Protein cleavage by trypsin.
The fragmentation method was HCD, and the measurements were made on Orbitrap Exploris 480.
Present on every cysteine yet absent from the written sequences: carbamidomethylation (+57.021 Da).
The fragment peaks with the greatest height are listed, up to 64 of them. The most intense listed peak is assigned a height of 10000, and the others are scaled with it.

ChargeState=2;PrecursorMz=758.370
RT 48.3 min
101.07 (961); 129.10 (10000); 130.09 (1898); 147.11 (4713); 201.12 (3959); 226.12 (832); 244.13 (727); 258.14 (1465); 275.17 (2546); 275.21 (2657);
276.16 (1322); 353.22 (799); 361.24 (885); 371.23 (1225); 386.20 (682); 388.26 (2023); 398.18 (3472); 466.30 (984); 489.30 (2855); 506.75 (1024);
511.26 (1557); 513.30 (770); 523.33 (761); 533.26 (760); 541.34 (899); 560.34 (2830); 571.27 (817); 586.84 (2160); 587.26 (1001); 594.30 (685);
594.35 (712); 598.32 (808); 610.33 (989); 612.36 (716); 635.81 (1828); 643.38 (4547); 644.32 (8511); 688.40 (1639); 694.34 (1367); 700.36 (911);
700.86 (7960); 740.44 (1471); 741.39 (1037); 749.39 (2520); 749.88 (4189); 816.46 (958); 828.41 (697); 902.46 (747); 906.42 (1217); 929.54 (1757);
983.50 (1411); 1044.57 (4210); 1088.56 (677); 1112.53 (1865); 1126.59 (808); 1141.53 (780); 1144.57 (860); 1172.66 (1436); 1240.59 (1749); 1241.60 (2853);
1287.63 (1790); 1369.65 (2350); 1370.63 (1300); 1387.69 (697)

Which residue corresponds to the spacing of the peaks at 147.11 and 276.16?
The two peaks differ by 129.05; this matches glutamate (E), residue mass 129.04.

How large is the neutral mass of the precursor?
The neutral mass is 1514.725 Da, from (m/z − 1.00728) × 2.

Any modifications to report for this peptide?
No, none to report.

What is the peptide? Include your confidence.
1) DLPQRPFEEQEK (confidence 0.90)

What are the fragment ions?
101.07,immonium Q
129.10,y1-H2O
130.09,y1-NH3
147.11,y1
201.12,a2
258.14,y2-H2O
276.16,y2
386.20,y3-H2O
533.26,y4
610.33,b5
635.81,y10-NH3 2+
644.32,y10 2+
700.86,y11 2+
906.42,y7
983.50,b8
1112.53,b9
1240.59,b10
1287.63,y10
1369.65,b11

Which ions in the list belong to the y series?
y1, y2, y4, y7, y10 and y11.

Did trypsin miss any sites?
There are none.